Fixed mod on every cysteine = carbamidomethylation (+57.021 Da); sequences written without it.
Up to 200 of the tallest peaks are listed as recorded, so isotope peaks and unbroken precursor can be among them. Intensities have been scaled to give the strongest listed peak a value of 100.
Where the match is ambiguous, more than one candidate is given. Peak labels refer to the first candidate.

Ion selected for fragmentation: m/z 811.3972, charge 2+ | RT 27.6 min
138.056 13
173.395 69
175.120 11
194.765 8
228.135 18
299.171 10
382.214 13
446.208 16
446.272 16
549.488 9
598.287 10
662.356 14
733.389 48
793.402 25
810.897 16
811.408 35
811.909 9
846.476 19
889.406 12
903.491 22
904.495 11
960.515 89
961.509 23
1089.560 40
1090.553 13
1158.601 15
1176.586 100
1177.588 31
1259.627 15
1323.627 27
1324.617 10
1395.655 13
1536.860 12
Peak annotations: 175.120 -> y1, 446.272 -> y4, 662.356 -> y6, 733.389 -> y7, 846.476 -> y8, 903.491 -> y9, 960.515 -> y10, 1089.560 -> y11, 1176.586 -> y12, 1323.627 -> y13, 228.135 -> b3, 299.171 -> b4, 446.208 -> b5, 889.406 -> b10, 1158.601 -> y12-H2O, 1259.627 -> y13-CH4SO, 598.287 -> b7-CH4SO, 904.495 -> y9 isotope, 1177.588 -> y12 isotope
Peptide call: GGIAM[+15.9949]SEGGLATDSAIR [99%]
Formula: C65H112N20O26S
Error: +1.3 ppm
Bonds covered: 11 of 16
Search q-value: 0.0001

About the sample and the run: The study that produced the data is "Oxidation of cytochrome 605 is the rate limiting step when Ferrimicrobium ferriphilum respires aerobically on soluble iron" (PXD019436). Sample source (organism): Ferrimicrobium acidiphilum DSM 19497. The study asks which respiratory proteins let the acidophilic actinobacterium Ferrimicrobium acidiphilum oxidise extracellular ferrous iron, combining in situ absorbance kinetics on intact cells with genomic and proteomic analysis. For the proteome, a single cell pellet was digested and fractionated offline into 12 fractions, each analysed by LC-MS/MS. Experimental condition: run type: fraction series; strain: DSM 19497; material: cells; fraction: basic reverse phase fraction 05. Digestion of the proteins employed trypsin. How were the spectra acquired? On Orbitrap Fusion, using HCD.